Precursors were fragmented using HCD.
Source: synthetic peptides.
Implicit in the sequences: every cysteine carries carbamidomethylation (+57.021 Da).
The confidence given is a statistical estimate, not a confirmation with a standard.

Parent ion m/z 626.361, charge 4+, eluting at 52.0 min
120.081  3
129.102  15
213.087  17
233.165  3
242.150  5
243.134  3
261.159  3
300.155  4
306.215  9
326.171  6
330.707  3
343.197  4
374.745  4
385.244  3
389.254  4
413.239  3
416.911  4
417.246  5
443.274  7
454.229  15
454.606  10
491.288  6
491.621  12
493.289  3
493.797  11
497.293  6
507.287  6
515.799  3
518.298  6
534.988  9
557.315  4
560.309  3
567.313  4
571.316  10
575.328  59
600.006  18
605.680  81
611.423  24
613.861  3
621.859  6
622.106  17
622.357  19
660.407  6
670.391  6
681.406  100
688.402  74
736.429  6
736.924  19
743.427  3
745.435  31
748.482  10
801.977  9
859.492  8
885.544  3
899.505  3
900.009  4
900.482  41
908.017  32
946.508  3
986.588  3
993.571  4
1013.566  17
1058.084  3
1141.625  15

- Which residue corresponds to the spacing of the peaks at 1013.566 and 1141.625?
  Observed 128.059, residue mass 128.059, matched to glutamine (Q).

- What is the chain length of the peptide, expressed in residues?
  The peptide is 21 residues long.

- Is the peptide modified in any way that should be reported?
  Modifications to report: none.

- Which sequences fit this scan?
  1) KFLEGIPDLQLVYTHHPLLLR | 99%

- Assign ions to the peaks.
  y5 611.423
y5^2 306.215
y6 748.482
y6^2 374.745
y7 885.544
y7^2 443.274
y8 986.588
y8^2 493.797
y10^3 416.911
y11^2 681.406
y11^3 454.606
y12^2 745.435
y12^3 497.293
y13^2 801.977
y13^3 534.988
y14^2 859.492
y15^2 908.017
y15^3 605.680
b3 389.254
b4 518.298
b6 688.402
b8 900.482
b9 1013.566
b9^2 507.287
b10 1141.625
b10^2 571.316
b16^2 946.508
y12-18^2 736.429
y12-17^2 736.924
y15-17^2 899.505
b6-18 670.391
a6 660.407
parent-18^4 621.859
parent-17^4 622.106
internal PD 213.087
internal FL-28 233.165
internal LQ 242.150
internal LE 243.134
internal FL 261.159
internal LEG 300.155
internal IPD 326.171
internal LEGI 413.239
internal PDLQ 454.229
internal PDLQL 567.313
imm F 120.081
y10^3 M+1 417.246
parent-17^4 M+1 622.357
y15-17^2 M+1 900.009

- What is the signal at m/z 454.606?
  It is y11^3 at m/z 454.606: the last 11 residues (LVYTHHPLLLR), charge 3+.

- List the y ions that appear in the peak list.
  y5, y6, y7, y8, y10, y11, y12, y13, y14 and y15.

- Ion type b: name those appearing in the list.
  b3, b4, b6, b8, b9, b10 and b16.